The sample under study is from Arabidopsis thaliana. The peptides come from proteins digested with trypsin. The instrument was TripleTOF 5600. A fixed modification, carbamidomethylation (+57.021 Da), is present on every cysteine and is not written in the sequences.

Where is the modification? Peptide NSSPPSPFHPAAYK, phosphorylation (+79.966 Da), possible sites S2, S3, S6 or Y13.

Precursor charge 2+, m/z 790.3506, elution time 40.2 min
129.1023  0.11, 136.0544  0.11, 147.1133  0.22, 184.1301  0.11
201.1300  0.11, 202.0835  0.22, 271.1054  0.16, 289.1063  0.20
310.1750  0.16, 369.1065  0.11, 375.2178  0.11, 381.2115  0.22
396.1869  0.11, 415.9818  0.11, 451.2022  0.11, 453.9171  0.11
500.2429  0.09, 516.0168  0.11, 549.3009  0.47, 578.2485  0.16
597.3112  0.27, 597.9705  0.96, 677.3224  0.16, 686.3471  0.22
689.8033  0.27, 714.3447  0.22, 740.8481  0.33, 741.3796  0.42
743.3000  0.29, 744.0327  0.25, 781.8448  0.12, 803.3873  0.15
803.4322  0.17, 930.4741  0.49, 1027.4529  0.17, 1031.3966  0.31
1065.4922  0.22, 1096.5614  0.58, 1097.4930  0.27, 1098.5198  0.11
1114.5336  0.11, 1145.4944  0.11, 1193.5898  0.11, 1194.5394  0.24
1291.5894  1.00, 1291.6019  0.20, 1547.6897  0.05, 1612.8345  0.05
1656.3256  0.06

Take y9+ at 1097.4930, y10+ at 1194.5394 and y11+ at 1291.5894: this evidence fits S6 and not S3. Looking at y12++ at 689.8033, y9+ at 1097.4930 and y11+ at 1291.5894, the match is with S6, not with S2. Modification at S6 explains y5+ at 549.3009, y8+ at 930.4741 and b9+ at 1031.3966; modification at Y13 does not. S6 bears the modification, and the peptide is NSSPPS[Phospho]PFHPAAYK.

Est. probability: 0.99
Peaks accounted for: y1+ (147.11); y2+ (310.18); y3+ (381.21); y5+ (549.30); y8+ (930.47); y9+ (1097.49); y10+ (1194.54); y11+ (1291.59); y12++ (689.80); b2+ (202.08); b9+ (1031.40); y1-H2O+ (129.10); y10-H3PO4+ (1096.56); y11-H3PO4+ (1193.59); y11-H3PO4++ (597.31); b3-H2O+ (271.11); prec-NH3++ (781.84)